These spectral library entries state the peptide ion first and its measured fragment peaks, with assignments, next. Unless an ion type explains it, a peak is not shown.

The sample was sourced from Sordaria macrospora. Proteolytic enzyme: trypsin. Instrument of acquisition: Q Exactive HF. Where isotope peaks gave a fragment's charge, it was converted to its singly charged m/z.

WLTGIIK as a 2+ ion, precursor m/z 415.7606
  84.0815: 11 imm(K-NH3)
  86.0971: 100 imm(L/I)
  129.1026: 25 y1-H2O
  130.0866: 17 y1-NH3
  147.1131: 35 y1
  159.0919: 75 imm(W)
  215.1398: 5 internal LT
  242.1871: 5 y2-H2O
  260.1972: 36 y2
  272.1753: 32 a2
  300.1719: 6 b2
  385.2443: 16 internal LTGI
  430.3030: 15 y4
  458.2444: 4 b4
  531.3516: 42 y5
  644.4362: 35 y6
P(correct): 0.99

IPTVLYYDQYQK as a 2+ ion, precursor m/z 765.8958
  129.1026: 26 y1-H2O
  136.0760: 67 imm(Y)
  147.1131: 21 y1
  171.1131: 42 internal PT-CO
  173.1285: 23 internal TV-CO
  181.0974: 41 internal PT-H2O
  183.1496: 29 a2
  199.1082: 42 internal PT
  201.1243: 15 internal TV
  211.1444: 29 b2
  244.0930: 16 internal DQ
  258.1439: 17 y2-NH3
  275.1718: 16 y2
  280.1658: 54 internal PTV-H2O
  294.1817: 15 b3-H2O
  298.1763: 56 internal PTV
  312.1918: 26 b3
  383.2661: 28 a4
  393.2503: 16 b4-H2O
  407.1535: 13 internal YDQ
  411.2607: 49 b4
  438.2362: 24 y3
  549.2695: 14 y4-NH3
  566.2945: 27 y4
  681.3206: 30 y5
  844.3862: 55 y6
  1007.4485: 100 y7
  1120.5326: 86 y8
  1219.5962: 24 y9
  1320.6501: 43 y10
  1417.7045: 25 y11
P(correct): 0.99

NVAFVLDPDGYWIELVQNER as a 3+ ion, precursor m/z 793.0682
  175.1204: 20 y1
  186.1241: 37 a2
  201.1235: 12 internal LD-CO
  213.0874: 21 internal DP
  214.1189: 40 b2
  228.1346: 17 internal VQ
  229.1186: 13 internal LD
  243.1340: 12 internal IE
  285.1565: 40 b3
  318.1818: 14 internal VAF
  326.1711: 23 internal LDP
  418.2060: 20 y3
  432.2255: 22 b4
  531.2957: 13 b5
  546.2635: 49 y4
  645.3331: 65 y5
  758.4178: 55 y6
  887.4598: 100 y7
  1000.5456: 53 y8
  1186.6248: 35 y9
  1191.5725: 16 b11
  1618.7906: 18 y13
P(correct): 0.99